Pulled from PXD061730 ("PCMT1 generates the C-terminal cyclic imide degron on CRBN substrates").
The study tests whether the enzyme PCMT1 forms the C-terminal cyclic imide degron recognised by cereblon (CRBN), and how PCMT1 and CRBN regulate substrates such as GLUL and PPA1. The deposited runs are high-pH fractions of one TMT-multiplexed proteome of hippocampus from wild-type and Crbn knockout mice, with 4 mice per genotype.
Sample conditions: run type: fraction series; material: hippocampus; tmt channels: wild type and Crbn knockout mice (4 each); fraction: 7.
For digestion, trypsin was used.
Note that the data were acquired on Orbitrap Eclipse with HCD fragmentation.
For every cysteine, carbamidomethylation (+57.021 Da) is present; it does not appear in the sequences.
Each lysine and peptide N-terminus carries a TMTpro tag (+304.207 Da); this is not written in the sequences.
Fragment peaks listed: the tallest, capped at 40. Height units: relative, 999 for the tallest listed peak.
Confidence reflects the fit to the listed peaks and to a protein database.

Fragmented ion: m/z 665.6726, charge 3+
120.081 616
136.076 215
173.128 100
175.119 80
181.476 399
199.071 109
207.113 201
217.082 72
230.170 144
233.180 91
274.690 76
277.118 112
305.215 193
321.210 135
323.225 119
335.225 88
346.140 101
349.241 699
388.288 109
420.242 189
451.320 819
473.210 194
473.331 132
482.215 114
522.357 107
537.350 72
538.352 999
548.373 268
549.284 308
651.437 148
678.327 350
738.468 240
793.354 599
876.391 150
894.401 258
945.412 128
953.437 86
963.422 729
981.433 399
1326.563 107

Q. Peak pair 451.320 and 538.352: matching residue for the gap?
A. Difference 87.032, in line with serine (S) (residue mass 87.032).

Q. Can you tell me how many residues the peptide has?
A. 12 residues long.

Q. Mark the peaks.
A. 120.08 is F immonium; 199.07 is int(DT-18); 217.08 is int(DT); 277.12 is int(FE); 305.22 is tag ion; 420.24 is b1; 451.32 is y1; 538.35 is y2; 549.28 is b2; 651.44 is y3; 678.33 is b3; 738.47 is y4; 793.35 is b4; 876.39 is b5-18; 894.40 is b5; 953.44 is a6; 963.42 is b6-18; 981.43 is b6; 1326.56 is b9-18

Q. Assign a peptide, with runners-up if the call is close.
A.
1) DEEDTSFESLSK	firm

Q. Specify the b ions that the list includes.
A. b1, b2, b3, b4, b5 and b6.